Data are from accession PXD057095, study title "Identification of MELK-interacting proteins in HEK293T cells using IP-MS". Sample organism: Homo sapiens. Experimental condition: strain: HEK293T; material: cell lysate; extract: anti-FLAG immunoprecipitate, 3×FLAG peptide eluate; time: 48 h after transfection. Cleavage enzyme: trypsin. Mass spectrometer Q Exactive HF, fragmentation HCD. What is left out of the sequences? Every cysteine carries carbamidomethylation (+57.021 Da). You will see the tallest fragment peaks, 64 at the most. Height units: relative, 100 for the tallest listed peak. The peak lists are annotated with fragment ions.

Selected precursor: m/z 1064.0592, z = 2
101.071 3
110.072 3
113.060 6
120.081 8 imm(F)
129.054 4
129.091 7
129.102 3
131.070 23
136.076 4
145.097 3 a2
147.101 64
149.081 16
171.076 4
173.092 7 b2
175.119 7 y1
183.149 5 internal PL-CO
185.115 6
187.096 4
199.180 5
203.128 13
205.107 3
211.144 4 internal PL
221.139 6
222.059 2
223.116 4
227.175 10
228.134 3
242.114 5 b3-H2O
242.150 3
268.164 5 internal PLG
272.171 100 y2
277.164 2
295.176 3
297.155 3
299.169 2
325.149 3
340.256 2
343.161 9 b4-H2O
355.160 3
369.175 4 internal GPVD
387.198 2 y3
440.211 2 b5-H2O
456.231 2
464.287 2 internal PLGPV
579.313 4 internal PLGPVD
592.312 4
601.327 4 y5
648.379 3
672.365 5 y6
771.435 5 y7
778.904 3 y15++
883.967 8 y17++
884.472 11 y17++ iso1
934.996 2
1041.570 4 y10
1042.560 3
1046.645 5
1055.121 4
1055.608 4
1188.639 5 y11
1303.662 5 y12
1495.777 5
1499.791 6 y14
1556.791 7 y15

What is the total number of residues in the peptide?
Peptide length = 21 residues.

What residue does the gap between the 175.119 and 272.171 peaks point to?
Delta = 97.052; match: proline (P) (residue mass 97.053).

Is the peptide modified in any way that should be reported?
Modifications to report: none.

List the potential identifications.
TASTPLGPVDFGNVVATLDPR (secure, 99%)

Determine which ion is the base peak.
The ion y2 accounts for m/z 272.171: the last 2 residues (PR), charge 1+.

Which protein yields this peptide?
Glutaminyl-peptide cyclotransferase-like protein (QPCTL, Q9NXS2), residues 138 to 158.

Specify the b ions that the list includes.
b2.

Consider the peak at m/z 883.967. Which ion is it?
What appears at m/z 883.967 is y17++, namely the last 17 residues (PLGPVDFGNVVATLDPR), charge 2+.